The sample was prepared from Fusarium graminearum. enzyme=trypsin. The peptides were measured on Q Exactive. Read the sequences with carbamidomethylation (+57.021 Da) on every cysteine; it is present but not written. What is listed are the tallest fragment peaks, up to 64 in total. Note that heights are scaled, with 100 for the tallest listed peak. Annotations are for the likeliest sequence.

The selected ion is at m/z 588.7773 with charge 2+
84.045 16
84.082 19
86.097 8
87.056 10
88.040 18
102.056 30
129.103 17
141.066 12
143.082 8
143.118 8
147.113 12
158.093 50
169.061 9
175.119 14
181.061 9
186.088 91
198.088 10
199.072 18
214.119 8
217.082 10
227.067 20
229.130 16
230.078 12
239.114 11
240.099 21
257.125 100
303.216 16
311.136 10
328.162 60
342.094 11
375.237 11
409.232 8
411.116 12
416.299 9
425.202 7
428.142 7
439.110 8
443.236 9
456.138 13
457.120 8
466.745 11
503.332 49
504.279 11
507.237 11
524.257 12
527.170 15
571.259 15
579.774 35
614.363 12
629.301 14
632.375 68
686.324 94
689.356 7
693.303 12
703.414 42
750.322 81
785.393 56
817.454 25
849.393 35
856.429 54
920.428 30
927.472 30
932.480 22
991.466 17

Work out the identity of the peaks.
175.12 = y1, 507.24 = y4, 693.30 = y6, 750.32 = y7, 849.39 = y8, 425.20 = y8(2+), 920.43 = y9, 991.47 = y10, 186.09 = b2, 257.13 = b3, 328.16 = b4, 443.24 = y4-64, 629.30 = y6-64, 686.32 = y7-64, 785.39 = y8-64, 856.43 = y9-64, 927.47 = y10-64, 169.06 = b2-17, 239.11 = b3-18, 240.10 = b3-17, 311.14 = b4-17, 87.06 = a1, 158.09 = a2, 229.13 = a3, 579.77 = p-18(2+), 143.08 = int(AA), 214.12 = int(AAA), 84.05 = immonium E-18, 102.06 = immonium E

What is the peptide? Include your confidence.
NAAAVGGEQGM[+15.9949]R
P(correct): 95%
Competing matches: none found
Likely co-fragmented peptide: EDDNAESIRK [z=2] - 147.11 = y1, 303.22 = y2, 416.30 = y3, 503.33 = y4, 632.38 = y5, 703.41 = y6, 817.45 = y7, 932.48 = y8